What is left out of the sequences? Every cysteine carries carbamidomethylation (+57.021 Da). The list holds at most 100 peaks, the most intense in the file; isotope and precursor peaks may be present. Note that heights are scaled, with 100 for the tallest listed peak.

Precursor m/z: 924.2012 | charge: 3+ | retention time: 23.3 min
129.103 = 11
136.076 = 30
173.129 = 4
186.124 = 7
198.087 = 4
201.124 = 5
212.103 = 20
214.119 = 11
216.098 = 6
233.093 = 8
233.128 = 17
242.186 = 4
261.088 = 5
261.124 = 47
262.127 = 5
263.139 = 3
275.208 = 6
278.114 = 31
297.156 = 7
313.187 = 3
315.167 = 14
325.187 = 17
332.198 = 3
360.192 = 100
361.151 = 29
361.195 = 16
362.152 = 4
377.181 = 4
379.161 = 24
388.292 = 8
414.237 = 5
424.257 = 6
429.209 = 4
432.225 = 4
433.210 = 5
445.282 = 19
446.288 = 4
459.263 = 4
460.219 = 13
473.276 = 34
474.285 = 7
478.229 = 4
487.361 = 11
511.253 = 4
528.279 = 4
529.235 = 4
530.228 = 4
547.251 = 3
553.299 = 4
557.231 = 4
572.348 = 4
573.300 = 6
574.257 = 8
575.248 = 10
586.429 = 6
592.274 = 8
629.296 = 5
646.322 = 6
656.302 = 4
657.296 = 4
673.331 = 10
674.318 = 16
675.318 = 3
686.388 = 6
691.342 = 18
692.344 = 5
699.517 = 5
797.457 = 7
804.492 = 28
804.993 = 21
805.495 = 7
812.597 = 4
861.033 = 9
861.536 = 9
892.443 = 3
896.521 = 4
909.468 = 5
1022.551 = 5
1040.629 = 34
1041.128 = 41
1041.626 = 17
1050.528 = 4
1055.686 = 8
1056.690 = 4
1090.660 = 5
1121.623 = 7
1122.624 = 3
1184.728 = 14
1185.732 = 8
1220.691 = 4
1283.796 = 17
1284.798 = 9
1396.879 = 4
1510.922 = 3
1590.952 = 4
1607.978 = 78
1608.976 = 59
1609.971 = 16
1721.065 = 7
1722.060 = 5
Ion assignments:
275.208 → y2 +KK
388.292 → y3 +L
487.361 → y4 +V
586.429 → y5 +V
699.517 → y6 +L
812.597 → y7 +I
1055.686 → y9 +NE
1184.728 → y10 +E
1283.796 → y11 +V
1396.879 → y12 +I
1510.922 → y13 +N
1607.978 → y14 +P
804.492 → y14^2
1721.065 → y15 +I
861.033 → y15^2
1040.629 → y18^2 +PYV
278.114 → b2 +YN
379.161 → b3 +T
478.229 → b4 +V
592.274 → b5 +N
691.342 → b6 +V
1050.528 → b9 +PYV
129.103 → y1-H2O
1590.952 → y14-NH3
261.088 → b2-NH3
361.151 → b3-H2O
460.219 → b4-H2O
574.257 → b5-H2O
575.248 → b5-NH3
673.331 → b6-H2O
674.318 → b6-NH3
173.129 → internal TV-CO
186.124 → internal VN-CO
198.087 → internal NT-H2O
201.124 → internal TV
212.103 → internal PN
214.119 → internal VN
216.098 → internal NT
233.128 → internal PY-CO
242.186 → internal LK
261.124 → internal PY
263.139 → internal YV
297.156 → internal NTV-H2O
313.187 → internal VNV
315.167 → internal NTV
325.187 → internal IPN
360.192 → internal VPY
414.237 → internal TVNV
424.257 → internal VIPN
429.209 → internal NTVN
459.263 → internal VPYV
473.276 → internal PYVI
553.299 → internal PNIVE
136.076 → imm. Y
262.127 → internal PY 13C
361.195 → internal VPY 13C
362.152 → b3-H2O 13C
474.285 → internal PYVI 13C
675.318 → b6-NH3 13C
692.344 → b6 13C
804.993 → y14^2 13C
805.495 → y14^2 13C2
861.536 → y15^2 13C
1041.128 → y18^2 13C
1041.626 → y18^2 13C2
1056.690 → y9 13C
1185.732 → y10 13C
1284.798 → y11 13C
1608.976 → y14 13C
1609.971 → y14 13C2
1722.060 → y15 13C
Call: YNTVNVPYVIPNIVENEILVVLKK - 0.99
PTMs: none; Theoretical neutral mass: 2769.5681 Da; Error: +4.9 ppm; Cleavages seen: 18 of 23; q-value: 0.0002; Taxon: Plasmodium falciparum; Measured neutral mass: 2769.582 Da; Order not fixed by the main ion series: Y1-N2, P7-V9, N16-E17

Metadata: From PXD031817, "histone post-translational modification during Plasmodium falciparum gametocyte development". Biological source: Plasmodium falciparum 3D7. Proteolysis was carried out with trypsin. The instrument used was Q Exactive Plus.